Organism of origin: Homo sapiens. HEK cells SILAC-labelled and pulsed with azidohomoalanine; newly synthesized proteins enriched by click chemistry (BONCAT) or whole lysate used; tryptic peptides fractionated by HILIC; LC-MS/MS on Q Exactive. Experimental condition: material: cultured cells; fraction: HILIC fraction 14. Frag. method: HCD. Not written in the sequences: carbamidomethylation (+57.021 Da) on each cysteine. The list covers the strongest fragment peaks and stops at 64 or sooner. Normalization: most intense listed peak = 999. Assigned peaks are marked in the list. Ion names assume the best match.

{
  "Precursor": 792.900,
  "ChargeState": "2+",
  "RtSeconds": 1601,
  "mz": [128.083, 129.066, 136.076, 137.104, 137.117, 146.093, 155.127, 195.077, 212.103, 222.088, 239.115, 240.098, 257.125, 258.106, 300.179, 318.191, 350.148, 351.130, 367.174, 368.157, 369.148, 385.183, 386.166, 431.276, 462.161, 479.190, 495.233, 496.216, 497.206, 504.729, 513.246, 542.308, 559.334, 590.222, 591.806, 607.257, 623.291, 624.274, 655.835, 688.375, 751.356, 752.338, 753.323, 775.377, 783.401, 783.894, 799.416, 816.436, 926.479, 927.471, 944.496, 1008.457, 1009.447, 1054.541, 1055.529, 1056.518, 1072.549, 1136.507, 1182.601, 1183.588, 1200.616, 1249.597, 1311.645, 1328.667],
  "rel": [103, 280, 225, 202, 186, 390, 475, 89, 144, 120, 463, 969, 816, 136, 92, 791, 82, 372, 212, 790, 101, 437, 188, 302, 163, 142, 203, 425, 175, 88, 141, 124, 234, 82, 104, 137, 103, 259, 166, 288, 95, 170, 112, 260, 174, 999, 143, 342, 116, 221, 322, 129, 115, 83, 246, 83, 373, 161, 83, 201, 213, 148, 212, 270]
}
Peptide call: no confident match